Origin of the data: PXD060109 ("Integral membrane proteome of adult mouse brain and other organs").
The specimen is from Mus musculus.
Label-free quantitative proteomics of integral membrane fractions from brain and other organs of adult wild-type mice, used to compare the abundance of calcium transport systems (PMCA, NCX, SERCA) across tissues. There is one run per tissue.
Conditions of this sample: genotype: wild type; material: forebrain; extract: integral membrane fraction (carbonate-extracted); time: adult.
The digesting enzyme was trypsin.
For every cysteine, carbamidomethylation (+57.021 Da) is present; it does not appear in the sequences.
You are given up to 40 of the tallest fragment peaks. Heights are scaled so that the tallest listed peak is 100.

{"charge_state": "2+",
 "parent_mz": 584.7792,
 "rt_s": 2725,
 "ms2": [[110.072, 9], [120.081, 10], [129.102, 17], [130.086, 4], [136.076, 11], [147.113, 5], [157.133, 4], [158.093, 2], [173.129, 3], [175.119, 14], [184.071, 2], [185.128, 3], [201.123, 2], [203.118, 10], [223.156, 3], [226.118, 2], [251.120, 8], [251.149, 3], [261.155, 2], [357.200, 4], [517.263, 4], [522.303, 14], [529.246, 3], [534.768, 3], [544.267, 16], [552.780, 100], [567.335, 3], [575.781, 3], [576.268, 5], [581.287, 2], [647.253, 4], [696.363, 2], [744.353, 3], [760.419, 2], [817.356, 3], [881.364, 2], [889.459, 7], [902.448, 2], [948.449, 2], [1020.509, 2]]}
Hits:
  RNNM(ox)DFSIR (highly likely, 90%)
Modified residues: oxidation on M4
Chemical formula: C47H77N17O16S
Calculated mass: 1167.5455 Da
Precursor mass error: -1.4 ppm
Matched intensity: 55%
Bonds covered: 3 of 8
Residues the ladder does not order: R1-D5, F6-S7
What each peak is:
m/z 120.081: immonium F
m/z 158.093: y1-NH3
m/z 175.119: y1
m/z 357.200: a3
m/z 522.303: y4
m/z 552.780: prec-CH4SO 2+
m/z 575.781: prec-H2O 2+
m/z 576.268: prec-NH3 2+
m/z 647.253: b5
m/z 817.356: b7-CH4SO
m/z 881.364: b7
m/z 948.449: y8-CH4SO